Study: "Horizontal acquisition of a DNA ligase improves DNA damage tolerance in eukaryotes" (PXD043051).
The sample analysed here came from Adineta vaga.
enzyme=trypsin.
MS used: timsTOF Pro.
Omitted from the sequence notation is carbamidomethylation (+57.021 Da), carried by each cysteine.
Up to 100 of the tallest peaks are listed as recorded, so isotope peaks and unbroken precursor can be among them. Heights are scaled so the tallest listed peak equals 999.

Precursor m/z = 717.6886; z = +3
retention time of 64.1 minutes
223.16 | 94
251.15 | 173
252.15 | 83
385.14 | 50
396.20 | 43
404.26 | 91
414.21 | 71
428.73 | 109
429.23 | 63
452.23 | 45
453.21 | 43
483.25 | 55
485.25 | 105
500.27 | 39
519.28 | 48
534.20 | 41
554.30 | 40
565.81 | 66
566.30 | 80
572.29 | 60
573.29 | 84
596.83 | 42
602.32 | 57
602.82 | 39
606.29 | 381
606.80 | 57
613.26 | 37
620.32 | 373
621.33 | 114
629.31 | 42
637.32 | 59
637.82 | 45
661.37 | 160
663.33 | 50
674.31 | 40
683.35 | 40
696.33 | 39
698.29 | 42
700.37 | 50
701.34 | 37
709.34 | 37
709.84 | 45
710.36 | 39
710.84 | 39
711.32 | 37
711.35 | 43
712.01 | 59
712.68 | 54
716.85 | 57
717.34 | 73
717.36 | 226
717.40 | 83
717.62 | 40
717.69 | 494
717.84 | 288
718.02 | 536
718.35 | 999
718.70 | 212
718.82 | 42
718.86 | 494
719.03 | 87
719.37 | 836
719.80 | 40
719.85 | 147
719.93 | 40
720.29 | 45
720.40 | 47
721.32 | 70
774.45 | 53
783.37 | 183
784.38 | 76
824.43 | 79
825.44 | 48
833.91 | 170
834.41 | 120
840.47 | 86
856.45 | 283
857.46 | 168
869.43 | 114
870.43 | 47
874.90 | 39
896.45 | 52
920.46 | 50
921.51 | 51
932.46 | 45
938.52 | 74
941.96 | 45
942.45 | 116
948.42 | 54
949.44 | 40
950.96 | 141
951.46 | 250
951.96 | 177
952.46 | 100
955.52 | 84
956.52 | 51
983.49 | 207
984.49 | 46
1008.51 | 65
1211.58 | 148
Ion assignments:
  718.02 parent³⁺ iso1
  717.69 parent³⁺
  620.32 y6
  856.45 y8
  951.46 y17²⁺ iso1
  951.96 y17²⁺ iso2
  251.15 b2
  833.91 y15²⁺
  857.46 y8 iso1
  950.96 y17²⁺
  834.41 y15²⁺ iso1
  942.45 y17-NH3²⁺
  869.43 y16²⁺
  621.33 y6 iso1
  428.73 y8²⁺
  485.25 b4
  952.46 y17²⁺ iso3
  223.16 a2
  404.26 y4
  955.52 y9
  414.21 b3
  429.23 y8²⁺ iso1
  572.29 b5
  712.01 parent-NH3³⁺
  602.32 y11²⁺
  948.42 b8
  956.52 y9 iso1
  519.28 y5
  941.96 y17-H2O²⁺
  453.21 int. HVTD
  396.20 b3-H2O
  949.44 b8 iso1
  602.82 y11²⁺ iso1
  701.34 b6-H2O
Proposed peptides:
1) HIYASFNDTFVHVTDLSGK - 99%
Molecular formula: C98H143N25O30 | Calculated monoisotopic mass: 2150.0433 Da | Mass error: +0.3 ppm | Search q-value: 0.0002 | Observed mass: 2150.044 Da | Cleavage: one end was not made by the enzyme | Stretches of unproven order: H1-I2, F6-D8, T9-F10, H12-V13, L16-K19